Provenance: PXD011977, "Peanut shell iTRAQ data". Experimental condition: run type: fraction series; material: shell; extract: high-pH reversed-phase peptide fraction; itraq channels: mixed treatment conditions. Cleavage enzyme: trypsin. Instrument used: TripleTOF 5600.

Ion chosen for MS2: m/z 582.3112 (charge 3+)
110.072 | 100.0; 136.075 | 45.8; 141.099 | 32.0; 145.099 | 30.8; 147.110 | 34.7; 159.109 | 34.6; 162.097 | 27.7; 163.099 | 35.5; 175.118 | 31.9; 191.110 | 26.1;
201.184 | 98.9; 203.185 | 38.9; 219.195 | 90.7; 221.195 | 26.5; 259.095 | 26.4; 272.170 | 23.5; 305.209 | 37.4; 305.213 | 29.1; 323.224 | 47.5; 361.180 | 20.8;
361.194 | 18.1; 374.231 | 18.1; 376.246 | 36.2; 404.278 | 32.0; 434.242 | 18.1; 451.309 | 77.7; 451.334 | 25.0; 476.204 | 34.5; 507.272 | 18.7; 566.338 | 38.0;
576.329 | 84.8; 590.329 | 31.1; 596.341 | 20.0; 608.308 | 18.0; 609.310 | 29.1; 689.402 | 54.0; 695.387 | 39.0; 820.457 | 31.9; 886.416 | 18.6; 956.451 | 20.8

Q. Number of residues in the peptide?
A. Number of residues: 10.

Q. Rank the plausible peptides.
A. [iTRAQ8plex]-VGDIMTEEN[Deamidated]K[iTRAQ8plex]
Match probability: 99%

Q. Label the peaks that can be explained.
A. 566.34 (y2), 695.39 (y3), 404.28 (b1), 576.33 (b3), 689.40 (b4), 820.46 (b5), 305.21 (intact tag)